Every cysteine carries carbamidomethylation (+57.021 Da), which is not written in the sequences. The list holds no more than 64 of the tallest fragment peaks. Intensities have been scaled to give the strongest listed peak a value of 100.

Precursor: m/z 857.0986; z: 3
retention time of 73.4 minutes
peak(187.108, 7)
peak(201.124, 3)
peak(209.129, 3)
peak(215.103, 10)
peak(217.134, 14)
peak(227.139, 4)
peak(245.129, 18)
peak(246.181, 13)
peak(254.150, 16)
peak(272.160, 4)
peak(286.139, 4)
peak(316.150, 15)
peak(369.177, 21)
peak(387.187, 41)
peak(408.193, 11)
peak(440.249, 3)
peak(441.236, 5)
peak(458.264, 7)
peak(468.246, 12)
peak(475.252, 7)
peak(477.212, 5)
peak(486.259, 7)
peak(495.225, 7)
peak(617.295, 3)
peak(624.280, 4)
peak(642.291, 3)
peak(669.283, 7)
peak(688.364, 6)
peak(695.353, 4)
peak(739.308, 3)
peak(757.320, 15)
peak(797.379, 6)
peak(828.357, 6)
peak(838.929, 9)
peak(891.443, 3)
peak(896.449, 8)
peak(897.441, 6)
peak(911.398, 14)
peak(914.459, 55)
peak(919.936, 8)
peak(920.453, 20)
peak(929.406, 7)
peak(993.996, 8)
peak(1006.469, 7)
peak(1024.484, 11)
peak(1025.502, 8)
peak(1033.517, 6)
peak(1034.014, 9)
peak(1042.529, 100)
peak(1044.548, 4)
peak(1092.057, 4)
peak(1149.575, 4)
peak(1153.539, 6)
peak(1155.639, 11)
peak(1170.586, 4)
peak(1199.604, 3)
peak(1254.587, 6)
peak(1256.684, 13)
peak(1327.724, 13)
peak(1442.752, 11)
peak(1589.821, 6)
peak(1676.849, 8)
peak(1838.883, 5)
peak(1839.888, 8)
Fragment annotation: 187.108 internal-VD-CO, 201.124 internal-TV, 215.103 internal-VD, 217.134 internal-PF-CO, 245.129 internal-PF, 246.181 y2, 254.150 b3-H2O, 272.160 b3, 316.150 internal-TVD, 369.177 b4-H2O, 387.187 b4, 408.193 internal-PFY, 458.264 a5, 468.246 b5-H2O, 475.252 y4, 486.259 b5, 495.225 internal-PFYS, 642.291 internal-PFYSF, 669.283 internal-PENVND, 688.364 y6, 757.320 internal-PFYSFD, 838.929 y15++, 896.449 y8-H2O, 914.459 y8, 920.453 y16++, 993.996 y17++, 1033.517 y18-H2O++, 1034.014 y18-NH3++, 1042.529 y18++, 1092.057 y19++, 1149.575 y20++, 1155.639 y10, 1256.684 y11, 1327.724 y12, 1442.752 y13, 1589.821 y14, 1676.849 y15
Interpretation: ATVDVPFYSFDATIKPENVNDVK (confidence 99%)
PTMs: none
Molecular formula: C117H177N27O38
Matched intensity: 78%
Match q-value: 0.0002
Protein: Putative lipoprotein (PBR_1964, D8DWD4)
Taxon: Segatella baroniae
Residues the ladder does not order: A1-V3, I14-K15, P16-E17, N18-V19, N20-D21, V22-K23

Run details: The biological material was derived from Segatella baroniae B14. Peptides were produced with trypsin as the protease. These are HCD spectra acquired on Q Exactive HF.